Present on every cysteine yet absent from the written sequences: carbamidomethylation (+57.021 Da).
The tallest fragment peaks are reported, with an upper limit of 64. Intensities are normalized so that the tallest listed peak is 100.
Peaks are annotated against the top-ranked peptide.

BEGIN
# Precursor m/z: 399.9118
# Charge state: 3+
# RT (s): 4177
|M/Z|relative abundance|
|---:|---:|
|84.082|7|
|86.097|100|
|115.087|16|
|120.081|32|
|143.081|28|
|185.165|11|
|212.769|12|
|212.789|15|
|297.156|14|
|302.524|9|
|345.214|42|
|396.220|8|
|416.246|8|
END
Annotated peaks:
- y3 +PTK, 345.214
- y4 +A, 416.246
- b2 +AA, 143.081
- b4-H2O, 297.156
- b5-H2O, 396.220
- a2, 115.087
- imm. K-NH3, 84.082
- imm. L/I, 86.097
Assignment: AAATVLAALAPTK, 90%
Formula: C54H96N14O16 | Theoretical neutral mass: 1196.7129 Da | Precursor error: +0.6 ppm | Intensity explained: 74% | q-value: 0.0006 | Measured neutral mass: 1196.714 Da

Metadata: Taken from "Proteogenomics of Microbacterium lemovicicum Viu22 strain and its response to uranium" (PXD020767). Source species: Microbacterium sp. LEw-1055. Digested with trypsin. What were the spectra measured on? Q Exactive HF.